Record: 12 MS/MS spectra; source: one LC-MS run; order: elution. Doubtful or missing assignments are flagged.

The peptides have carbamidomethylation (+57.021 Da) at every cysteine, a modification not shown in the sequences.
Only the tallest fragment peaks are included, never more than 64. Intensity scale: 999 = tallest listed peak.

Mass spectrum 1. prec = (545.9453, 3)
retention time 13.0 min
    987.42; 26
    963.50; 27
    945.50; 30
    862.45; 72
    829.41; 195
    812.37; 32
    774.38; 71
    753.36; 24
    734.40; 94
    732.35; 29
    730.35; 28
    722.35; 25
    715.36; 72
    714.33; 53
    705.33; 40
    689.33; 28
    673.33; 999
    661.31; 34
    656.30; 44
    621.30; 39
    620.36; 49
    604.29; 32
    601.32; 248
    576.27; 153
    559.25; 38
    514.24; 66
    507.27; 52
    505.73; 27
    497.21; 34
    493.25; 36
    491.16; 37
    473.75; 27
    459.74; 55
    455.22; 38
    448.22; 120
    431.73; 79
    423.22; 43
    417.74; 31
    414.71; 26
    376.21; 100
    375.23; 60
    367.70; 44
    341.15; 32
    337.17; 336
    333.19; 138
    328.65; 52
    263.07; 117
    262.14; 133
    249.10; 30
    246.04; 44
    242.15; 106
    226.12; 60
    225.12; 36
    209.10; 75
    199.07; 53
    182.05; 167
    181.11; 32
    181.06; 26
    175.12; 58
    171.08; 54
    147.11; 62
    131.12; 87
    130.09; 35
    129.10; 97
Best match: no reliable match
A peptide near this m/z would explain some peaks: DM(+15.99)NNPEIDK/2 at m/z 546.24, with 147.11: y1; 262.14: y2; 263.07: b2; 375.23: y3; 491.16: b4; 601.32: y5; 715.36: y6; 829.41: y7

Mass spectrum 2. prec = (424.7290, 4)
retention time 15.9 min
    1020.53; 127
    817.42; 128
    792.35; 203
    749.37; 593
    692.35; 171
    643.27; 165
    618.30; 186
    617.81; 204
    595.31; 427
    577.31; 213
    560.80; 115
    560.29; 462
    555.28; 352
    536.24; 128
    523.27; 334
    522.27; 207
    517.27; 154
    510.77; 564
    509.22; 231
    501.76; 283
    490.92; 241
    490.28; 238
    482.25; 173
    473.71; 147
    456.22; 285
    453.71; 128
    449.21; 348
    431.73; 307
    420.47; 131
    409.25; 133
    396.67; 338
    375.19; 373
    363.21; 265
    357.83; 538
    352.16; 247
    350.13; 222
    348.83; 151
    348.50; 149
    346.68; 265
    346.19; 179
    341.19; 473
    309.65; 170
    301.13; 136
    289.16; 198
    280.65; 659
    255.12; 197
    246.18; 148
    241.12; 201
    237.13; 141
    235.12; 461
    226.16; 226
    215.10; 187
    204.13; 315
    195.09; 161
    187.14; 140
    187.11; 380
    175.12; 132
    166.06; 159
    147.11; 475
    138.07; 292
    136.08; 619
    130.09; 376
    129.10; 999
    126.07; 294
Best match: no peptide assigned

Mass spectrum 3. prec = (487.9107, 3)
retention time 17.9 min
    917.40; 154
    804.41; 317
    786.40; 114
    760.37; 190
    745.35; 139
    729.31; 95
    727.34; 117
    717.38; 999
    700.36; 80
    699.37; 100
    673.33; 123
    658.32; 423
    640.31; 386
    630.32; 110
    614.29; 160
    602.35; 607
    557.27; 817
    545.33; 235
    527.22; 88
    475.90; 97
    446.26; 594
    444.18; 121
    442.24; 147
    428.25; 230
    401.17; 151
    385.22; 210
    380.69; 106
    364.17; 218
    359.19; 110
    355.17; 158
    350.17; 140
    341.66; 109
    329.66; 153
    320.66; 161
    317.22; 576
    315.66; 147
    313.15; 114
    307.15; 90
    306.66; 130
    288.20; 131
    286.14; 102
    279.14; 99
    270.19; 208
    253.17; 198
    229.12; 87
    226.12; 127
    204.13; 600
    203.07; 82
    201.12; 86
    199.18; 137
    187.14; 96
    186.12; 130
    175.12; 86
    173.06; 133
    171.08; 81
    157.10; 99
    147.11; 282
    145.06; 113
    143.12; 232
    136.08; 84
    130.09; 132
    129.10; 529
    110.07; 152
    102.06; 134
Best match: TSVSTLSSSYSQSK
Confidence: 0.60
Other candidates: TVNFHINNVM(+15.99)EK - 0.10
The evidence is split between these peptides.
Labelled peaks under the best match: 147.11: y1; 306.66: y5++; 350.17: y6++; 129.10: y1-H2O; 130.09: y1-NH3; 341.66: y6-NH3++; 171.08: b2-H2O; 658.32: b7-H2O; 745.35: b8-H2O; 136.08: immonium Y

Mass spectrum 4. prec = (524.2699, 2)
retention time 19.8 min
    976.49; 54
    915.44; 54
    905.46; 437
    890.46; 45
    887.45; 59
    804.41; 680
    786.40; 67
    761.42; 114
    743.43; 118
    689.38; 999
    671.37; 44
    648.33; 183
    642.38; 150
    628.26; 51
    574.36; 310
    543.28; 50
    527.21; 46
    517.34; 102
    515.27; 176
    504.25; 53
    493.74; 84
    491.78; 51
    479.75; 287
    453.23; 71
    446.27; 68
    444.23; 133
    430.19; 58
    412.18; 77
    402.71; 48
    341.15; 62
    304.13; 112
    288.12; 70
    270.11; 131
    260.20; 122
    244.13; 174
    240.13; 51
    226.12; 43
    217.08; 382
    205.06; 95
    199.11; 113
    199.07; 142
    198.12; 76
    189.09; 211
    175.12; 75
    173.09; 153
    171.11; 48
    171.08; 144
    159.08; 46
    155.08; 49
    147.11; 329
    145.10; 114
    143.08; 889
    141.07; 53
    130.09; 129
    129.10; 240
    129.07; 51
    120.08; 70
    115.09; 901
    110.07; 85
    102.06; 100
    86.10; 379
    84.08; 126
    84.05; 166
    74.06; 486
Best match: NEAWTWLK
Confidence: 0.70
Other candidates: none
Labelled peaks: 147.11: y1; 260.20: y2; 446.27: y3; 804.41: y6; 402.71: y6++; 129.10: y1-H2O; 130.09: y1-NH3; 786.40: y6-H2O; 915.44: y7-H2O; 515.27: parent-H2O++; 74.06: immonium T; 84.05: immonium E-H2O; 84.08: immonium K-NH3; 86.10: immonium L/I; 102.06: immonium E
Likely also present: ASELSDGTLR/2 at m/z 524.77, with 159.08: b2; 175.12: y1; 288.12: b3; 648.33: y6; 761.42: y7; 890.46: y8

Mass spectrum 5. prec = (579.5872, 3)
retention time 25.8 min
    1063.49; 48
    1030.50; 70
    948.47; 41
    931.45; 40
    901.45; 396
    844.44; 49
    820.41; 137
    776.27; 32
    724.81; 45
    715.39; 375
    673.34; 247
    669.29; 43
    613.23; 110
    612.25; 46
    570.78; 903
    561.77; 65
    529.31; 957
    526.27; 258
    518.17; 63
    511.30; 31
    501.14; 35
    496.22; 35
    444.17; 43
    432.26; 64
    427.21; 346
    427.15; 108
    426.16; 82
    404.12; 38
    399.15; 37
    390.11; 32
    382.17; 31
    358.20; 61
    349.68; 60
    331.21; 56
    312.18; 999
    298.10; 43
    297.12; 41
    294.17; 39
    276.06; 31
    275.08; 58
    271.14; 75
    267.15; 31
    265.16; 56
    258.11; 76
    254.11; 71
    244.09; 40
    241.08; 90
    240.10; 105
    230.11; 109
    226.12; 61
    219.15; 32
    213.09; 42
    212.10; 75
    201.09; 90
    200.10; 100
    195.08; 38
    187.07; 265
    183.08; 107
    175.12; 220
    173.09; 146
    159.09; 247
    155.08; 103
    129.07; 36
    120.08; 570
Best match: none found

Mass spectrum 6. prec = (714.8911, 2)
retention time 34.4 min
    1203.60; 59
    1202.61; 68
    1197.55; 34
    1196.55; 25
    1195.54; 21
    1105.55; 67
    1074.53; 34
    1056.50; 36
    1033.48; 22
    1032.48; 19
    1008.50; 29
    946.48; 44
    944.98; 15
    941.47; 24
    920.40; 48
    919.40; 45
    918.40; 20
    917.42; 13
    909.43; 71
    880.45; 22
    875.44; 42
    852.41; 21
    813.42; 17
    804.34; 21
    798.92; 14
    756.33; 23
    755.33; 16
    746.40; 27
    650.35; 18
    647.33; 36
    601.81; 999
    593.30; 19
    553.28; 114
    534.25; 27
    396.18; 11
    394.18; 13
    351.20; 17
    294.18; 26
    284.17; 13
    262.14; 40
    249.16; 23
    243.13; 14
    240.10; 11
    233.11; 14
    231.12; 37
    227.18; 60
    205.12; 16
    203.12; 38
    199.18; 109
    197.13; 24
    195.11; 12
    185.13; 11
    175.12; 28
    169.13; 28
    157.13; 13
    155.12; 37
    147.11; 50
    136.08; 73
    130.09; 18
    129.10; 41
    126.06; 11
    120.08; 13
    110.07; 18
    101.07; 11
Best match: no peptide assigned
A peptide near this m/z would explain some peaks: LLEQAEVICQAR/2 at m/z 715.37, with 175.12: y1; 227.18: b2; 534.25: y4; 647.33: y5; 746.40: y6; 875.44: y7; 946.48: y8; 1074.53: y9

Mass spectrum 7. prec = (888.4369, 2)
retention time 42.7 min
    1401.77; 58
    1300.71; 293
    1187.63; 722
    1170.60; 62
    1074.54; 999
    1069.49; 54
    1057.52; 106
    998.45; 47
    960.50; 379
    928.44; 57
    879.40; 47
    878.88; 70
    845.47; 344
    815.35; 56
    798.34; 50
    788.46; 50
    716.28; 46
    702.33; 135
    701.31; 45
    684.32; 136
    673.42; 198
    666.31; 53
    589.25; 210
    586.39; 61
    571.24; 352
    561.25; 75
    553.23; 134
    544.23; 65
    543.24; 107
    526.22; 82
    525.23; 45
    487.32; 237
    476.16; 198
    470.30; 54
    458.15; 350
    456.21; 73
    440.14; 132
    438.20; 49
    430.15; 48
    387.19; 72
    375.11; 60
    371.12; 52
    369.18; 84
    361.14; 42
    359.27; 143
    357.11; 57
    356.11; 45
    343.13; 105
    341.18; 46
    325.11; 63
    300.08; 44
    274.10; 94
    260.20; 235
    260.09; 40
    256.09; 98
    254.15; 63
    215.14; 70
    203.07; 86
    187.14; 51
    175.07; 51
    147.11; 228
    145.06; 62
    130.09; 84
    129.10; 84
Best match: no reliable match

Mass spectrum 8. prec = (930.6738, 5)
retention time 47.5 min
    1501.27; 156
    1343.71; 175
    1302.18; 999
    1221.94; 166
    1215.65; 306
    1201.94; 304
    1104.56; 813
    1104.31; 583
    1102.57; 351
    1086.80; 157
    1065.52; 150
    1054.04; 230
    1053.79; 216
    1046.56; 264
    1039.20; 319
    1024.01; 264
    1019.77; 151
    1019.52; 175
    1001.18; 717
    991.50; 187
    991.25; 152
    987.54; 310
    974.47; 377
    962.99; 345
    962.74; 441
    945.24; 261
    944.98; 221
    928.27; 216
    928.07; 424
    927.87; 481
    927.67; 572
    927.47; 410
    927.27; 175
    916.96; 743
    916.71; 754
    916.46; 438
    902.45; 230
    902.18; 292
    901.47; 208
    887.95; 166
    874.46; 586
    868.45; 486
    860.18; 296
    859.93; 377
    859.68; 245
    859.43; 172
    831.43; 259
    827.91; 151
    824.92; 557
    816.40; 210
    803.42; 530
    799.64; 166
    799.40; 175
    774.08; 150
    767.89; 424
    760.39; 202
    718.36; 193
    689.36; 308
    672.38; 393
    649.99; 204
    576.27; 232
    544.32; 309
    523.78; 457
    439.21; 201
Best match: HVAMHIAASKPEYVNPSDVPADVVDREHQIQLDIAMQSGKPR
Confidence: 0.90
Other candidates: none
Mass error: +1.0 ppm | Stretches of unproven order: H1-M4, S9-K10, P11-Y13, P16-S17, P20-D22, V23-I30, S38-R42
Labelled peaks: 544.32: y5; 672.38: y6; 803.42: y7; 874.46: y8; 987.54: y9; 1102.57: y10; 1215.65: y11; 1343.71: y12; 774.08: y20+++; 1302.18: y23++; 868.45: y23+++; 901.47: y24+++; 1501.27: y27++; 1001.18: y27+++; 1039.20: y28+++; 1201.94: y32+++; 439.21: b4; 576.27: b5; 689.36: b6; 760.39: b7; 831.43: b8; 1046.56: b10; 523.78: b10++; 718.36: b13++; 767.89: b14++; 824.92: b15++; 916.96: b17++; 974.47: b18++; 649.99: b18+++; 1024.01: b19++; 816.40: b15-NH3++; 927.27: parent-NH3^5; 927.47: parent-NH3^5 isotope; 927.67: parent-NH3^5 2nd isotope; 927.87: parent-NH3^5 3rd isotope

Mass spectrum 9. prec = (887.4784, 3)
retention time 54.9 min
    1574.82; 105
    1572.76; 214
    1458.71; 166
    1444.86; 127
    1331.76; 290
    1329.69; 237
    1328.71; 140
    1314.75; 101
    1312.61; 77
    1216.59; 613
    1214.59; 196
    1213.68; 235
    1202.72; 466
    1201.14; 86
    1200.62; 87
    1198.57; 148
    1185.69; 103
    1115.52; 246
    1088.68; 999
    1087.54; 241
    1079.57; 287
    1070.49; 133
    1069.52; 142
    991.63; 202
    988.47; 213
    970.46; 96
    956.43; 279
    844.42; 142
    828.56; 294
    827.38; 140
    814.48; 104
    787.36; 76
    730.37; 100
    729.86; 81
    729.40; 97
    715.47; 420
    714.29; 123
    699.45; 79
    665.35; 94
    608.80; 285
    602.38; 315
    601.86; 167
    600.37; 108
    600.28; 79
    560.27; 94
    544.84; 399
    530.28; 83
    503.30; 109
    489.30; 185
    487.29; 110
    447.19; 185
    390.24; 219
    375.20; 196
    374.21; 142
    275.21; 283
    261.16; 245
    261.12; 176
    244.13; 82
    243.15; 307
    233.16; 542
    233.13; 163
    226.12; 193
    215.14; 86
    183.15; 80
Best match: no peptide assigned

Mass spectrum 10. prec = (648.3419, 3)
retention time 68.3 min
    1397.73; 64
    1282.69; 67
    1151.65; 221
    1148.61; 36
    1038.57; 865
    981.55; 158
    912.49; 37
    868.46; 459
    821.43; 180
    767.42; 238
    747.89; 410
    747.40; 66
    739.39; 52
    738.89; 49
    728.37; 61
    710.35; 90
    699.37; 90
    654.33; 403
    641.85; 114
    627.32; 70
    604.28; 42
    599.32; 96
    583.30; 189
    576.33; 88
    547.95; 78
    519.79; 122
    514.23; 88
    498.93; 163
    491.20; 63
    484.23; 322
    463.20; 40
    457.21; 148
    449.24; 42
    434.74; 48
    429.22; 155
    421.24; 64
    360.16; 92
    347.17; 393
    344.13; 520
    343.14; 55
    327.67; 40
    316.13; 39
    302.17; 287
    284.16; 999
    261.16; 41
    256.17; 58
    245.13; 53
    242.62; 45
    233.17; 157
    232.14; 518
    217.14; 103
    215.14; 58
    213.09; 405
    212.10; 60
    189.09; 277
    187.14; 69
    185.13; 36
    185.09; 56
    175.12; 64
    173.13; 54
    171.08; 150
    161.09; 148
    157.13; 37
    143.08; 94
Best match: no confident match

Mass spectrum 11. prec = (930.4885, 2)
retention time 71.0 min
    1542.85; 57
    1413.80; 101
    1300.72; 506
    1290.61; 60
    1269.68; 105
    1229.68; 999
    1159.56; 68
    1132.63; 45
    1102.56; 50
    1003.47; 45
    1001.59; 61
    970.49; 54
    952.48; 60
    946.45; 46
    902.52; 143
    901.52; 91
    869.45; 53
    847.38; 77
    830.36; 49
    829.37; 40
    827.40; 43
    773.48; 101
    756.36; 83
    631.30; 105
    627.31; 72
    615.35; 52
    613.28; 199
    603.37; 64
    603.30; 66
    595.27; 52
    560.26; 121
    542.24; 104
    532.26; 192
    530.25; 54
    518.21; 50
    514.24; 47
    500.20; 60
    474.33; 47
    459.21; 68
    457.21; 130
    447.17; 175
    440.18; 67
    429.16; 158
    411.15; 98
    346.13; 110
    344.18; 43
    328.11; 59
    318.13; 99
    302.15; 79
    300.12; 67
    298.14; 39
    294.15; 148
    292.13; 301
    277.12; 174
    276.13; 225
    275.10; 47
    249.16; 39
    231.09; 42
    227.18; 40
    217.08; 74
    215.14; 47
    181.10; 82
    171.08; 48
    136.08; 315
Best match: none found
A peptide near this m/z would explain some peaks: ATGTSTDNVVGVGMIYQF/2 at m/z 930.44, with 294.15: y2; 457.21: y3; 847.38: b9; 946.45: b10; 1003.47: b11; 1159.56: b13; 1290.61: b14

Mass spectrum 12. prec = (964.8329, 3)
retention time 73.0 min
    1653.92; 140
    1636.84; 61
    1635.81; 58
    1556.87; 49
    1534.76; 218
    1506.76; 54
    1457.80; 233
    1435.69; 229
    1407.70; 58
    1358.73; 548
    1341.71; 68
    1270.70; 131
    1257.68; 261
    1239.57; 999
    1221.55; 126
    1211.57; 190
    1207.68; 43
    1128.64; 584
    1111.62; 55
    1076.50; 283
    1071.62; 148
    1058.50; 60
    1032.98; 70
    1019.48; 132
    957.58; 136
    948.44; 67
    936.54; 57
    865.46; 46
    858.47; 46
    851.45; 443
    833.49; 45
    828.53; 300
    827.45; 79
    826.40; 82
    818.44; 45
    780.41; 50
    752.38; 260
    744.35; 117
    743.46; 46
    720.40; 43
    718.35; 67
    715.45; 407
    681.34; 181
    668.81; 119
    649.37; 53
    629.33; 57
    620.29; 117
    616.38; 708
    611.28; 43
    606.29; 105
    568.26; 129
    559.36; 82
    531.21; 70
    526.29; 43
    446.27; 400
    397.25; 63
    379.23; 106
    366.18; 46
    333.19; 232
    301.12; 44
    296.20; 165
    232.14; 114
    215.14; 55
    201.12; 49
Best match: no peptide assigned

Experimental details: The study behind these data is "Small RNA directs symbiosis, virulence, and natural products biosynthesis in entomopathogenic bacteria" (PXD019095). Sample origin: Photorhabdus laumondii. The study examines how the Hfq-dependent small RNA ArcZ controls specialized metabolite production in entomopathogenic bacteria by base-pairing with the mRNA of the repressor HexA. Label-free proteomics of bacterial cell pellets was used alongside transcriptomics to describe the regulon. Protease: trypsin. Measured on Q Exactive.